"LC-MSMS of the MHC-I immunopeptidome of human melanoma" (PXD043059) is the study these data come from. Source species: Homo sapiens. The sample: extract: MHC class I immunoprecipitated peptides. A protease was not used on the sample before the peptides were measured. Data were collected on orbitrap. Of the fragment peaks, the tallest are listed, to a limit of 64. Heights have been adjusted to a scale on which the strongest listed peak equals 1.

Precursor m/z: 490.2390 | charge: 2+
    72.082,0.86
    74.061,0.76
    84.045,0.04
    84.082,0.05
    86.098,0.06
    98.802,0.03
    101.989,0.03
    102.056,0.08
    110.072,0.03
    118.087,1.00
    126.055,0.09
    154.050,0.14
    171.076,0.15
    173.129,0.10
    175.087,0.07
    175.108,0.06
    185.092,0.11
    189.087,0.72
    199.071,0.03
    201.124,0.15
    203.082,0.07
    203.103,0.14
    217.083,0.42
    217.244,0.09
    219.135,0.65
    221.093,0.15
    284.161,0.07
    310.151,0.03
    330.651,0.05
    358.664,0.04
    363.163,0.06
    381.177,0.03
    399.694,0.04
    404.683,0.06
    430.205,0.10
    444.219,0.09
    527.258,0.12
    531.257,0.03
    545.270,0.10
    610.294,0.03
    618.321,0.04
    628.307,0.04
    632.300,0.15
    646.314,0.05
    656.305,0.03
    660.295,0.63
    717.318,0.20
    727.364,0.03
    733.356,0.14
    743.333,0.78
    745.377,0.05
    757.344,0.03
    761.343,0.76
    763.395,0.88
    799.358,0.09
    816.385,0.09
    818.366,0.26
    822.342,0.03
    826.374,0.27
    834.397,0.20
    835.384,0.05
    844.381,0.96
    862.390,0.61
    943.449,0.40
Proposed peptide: SEGRTETTV
Conf.: firm
PTMs: none | Formula: C38H66N12O18 | Precursor error: +1.7 ppm | Intensity explained: 75% | Bonds covered: 6 of 8 | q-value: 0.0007 | Protein: HCLS1-associated protein X-1 (HAX1, O00165) | Location: 232-240 | Stretches of unproven order: S1-E2, G3-R4
Assigned peaks:
118.09  y1
219.14  y2
763.40  y7
217.08  b2
430.21  b4
531.26  b5
660.30  b6
330.65  b6++
761.34  b7
381.18  b7++
862.39  b8
201.12  y2-H2O
745.38  y7-H2O
199.07  b2-H2O
743.33  b7-H2O
844.38  b8-H2O
189.09  a2
632.30  a6
834.40  a8
175.11  internal TT-CO
185.09  internal TT-H2O
203.10  internal TT
444.22  internal EGRT
72.08  immonium V
74.06  immonium T
84.05  immonium E-H2O
102.06  immonium E